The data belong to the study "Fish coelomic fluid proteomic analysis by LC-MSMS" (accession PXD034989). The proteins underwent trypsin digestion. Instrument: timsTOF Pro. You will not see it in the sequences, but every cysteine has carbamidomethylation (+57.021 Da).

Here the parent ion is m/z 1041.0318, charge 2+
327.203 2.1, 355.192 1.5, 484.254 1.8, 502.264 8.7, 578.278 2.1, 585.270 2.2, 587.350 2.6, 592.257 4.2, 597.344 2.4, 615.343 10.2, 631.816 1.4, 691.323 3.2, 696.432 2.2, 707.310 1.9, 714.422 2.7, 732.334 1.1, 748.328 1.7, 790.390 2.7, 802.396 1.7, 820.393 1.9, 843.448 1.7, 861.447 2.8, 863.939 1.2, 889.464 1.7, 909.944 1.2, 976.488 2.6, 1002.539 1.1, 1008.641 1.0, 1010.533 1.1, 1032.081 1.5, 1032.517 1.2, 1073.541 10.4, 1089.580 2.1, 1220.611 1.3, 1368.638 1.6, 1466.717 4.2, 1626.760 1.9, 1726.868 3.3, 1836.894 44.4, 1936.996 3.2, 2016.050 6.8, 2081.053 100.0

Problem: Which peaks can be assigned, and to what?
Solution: y6 at 578.278, y7 +E at 707.310, y8 +I at 820.393, y10 +GV at 976.488, y11 +P at 1073.541, y12 +F at 1220.611, y14 +VM(ox) at 1466.717, y15++ +I at 790.390, y16 +F at 1726.868, y16++ at 863.939, y18 +PL at 1936.996, b4 at 355.192, b5 +F at 502.264, b6 +I at 615.343, b7 +V at 714.422, b8 +M(ox) at 861.447, y8-H2O at 802.396, b5-H2O at 484.254, b6-H2O at 597.344, b8-H2O at 843.448, a4 at 327.203, a6 at 587.350, parent-NH3++ at 1032.517, parent at 2081.053

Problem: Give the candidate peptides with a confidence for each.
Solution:
#1 SGPLFIVM(ox)FPGVIESGSEAK | 99%
Apparently also in the isolation window: FVPLDQMYSLVVVEDNSK, 2+, precursor 1042.02. Ions: y5 at 592.257, y6 at 691.323, y9 at 1002.539, y14 at 1626.760, y16 at 1836.894